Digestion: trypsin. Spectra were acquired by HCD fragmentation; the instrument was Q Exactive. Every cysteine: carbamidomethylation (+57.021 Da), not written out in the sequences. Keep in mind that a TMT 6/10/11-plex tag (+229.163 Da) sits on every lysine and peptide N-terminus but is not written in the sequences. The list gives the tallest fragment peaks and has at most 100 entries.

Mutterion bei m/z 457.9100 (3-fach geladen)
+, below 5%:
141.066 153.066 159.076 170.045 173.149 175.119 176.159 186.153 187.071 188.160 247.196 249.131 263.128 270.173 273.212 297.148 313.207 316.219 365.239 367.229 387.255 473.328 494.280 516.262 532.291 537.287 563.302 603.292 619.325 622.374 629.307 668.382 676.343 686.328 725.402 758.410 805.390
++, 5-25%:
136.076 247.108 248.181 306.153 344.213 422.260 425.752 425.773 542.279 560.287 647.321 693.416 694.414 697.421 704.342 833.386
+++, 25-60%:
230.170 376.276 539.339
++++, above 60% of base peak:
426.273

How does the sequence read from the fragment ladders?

Neutral precursor mass: 1370.708 Da, from m/z 457.9100 at charge 3+.

Beginning at water plus a proton (19.018), read the y ions from the C-terminus:
y1 376.276: +357.258 = K(+229.16)
y2 539.339: +163.063 = Y
y3 668.382: +129.043 = E
y4 725.402: +57.020 = G
Remainder from the last y ion to MH+: 646.31 = a gap that this step does not resolve

b ladder, read from the N-terminal end, beginning with a proton (1.007):
b1 344.213: +343.206 = N with the terminal +229.16
b3 560.287: +216.074 = a mass that would fit D + T, or E + S
b4 647.321: +87.034 = S
b5 704.342: +57.021 = G
b6 833.386: +129.044 = E
Between the last b ion and the whole peptide (MH+ - H2O): 520.32 = a mass that would fit K(+229.16) + Y

Combined: N[216.074]SGEYK. These steps give only the mass of each gap.

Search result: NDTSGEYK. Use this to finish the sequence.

Gap 216.074 -> DT (216.075)
The whole peptide comes to 1370.708 Da, against 1370.708 measured.

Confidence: 0.99
Interpreted peaks: [(376.276, "y1"), (539.339, "y2"), (270.173, "y2++"), (668.382, "y3"), (725.402, "y4"), (344.213, "b1"), (560.287, "b3"), (647.321, "b4"), (704.342, "b5"), (833.386, "b6"), (542.279, "b3-H2O"), (629.307, "b4-H2O"), (686.328, "b5-H2O"), (316.219, "a1"), (532.291, "a3"), (619.325, "a4"), (676.343, "a5"), (805.390, "a6"), (136.076, "Imm-Y"), (230.170, "whole tag")]